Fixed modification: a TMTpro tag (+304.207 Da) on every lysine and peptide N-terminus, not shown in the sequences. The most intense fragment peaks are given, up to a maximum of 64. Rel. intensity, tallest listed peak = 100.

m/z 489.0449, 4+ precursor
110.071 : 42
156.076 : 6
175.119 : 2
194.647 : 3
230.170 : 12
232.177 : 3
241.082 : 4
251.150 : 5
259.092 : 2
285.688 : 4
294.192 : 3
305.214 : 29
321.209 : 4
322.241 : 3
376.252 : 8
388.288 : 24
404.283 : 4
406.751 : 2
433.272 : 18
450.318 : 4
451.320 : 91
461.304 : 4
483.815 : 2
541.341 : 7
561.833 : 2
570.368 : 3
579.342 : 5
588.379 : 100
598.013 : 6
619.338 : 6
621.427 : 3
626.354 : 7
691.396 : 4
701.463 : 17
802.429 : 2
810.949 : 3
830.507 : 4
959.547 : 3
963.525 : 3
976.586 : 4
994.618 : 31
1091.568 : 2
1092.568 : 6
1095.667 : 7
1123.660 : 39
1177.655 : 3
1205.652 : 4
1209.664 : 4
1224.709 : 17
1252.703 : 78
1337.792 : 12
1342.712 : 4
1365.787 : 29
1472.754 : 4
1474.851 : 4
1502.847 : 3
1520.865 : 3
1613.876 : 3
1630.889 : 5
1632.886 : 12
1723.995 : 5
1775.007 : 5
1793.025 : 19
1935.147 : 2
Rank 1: QEKEELHK
Reliability: confident
Could also be: none
Mods: only the fixed ones; Calculated mass: 1952.1513 Da; Precursor mass error: -0.4 ppm; Intensity explained: 72%; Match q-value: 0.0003; Source protein: Serine/threonine-protein kinase MRCK beta (Cdc42bpb, Q7TT50); Organism: Mus musculus; Neutral mass: 1952.150 Da
Assignments:
110.07 → imm(H)
241.08 → internal EE-H2O
251.15 → internal LH
259.09 → internal EE
305.21 → cleaved tag
406.75 → y4-H2O++
433.27 → b1
451.32 → y1
570.37 → y2-H2O
588.38 → y2
691.40 → internal EKE
701.46 → y3
830.51 → y4
959.55 → y5
994.62 → b3
1095.67 → a4
1123.66 → b4
1224.71 → a5
1252.70 → b5
1337.79 → a6
1365.79 → b6
1474.85 → a7
1502.85 → b7

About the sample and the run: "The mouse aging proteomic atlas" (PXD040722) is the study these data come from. The biological source of the sample is Mus musculus. The sample: strain: C57BL/6J; genotype: wild type; mixed in run: ages 6, 15, 24 and 30 months. Proteins were cut into peptides with trypsin. Spectra were acquired on Orbitrap Fusion Lumos.